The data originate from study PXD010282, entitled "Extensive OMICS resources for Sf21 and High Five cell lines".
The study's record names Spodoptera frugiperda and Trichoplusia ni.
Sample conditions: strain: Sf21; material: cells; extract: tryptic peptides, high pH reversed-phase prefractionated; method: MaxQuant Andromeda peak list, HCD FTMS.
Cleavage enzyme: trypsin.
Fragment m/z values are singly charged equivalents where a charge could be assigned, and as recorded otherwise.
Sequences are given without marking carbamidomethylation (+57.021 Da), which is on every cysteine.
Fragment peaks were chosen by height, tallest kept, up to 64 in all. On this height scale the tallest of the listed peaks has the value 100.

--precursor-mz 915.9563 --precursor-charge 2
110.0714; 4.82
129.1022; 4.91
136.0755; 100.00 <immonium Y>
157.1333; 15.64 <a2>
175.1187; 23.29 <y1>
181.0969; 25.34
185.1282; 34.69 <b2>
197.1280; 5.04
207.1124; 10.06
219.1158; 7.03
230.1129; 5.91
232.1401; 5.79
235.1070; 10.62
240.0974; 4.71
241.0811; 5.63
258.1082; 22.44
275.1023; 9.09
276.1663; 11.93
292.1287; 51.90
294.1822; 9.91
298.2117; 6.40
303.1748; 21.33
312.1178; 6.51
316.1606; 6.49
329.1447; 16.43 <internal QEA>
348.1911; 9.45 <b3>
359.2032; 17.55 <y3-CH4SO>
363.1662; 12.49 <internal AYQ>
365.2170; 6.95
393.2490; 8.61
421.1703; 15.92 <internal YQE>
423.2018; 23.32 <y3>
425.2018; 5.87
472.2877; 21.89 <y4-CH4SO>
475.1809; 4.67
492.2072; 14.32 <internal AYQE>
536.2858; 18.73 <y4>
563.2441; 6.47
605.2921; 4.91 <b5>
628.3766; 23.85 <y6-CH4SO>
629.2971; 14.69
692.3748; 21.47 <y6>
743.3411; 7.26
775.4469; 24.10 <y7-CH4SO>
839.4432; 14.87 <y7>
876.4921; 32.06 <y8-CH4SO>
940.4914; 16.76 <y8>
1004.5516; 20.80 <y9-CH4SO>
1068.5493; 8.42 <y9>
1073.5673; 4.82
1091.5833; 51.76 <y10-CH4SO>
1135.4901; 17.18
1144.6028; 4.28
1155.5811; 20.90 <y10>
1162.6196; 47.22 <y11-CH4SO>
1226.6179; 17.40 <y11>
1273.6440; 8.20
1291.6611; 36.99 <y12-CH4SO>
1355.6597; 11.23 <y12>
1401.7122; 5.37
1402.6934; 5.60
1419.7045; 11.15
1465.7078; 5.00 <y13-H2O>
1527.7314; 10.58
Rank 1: IAYQEASQTFGVITM[Oxidation]R
Chance of being right: 99%
Modified residues: oxidation on M15
Monoisotopic mass: 1829.8982 Da
Mass error: -0.1 ppm
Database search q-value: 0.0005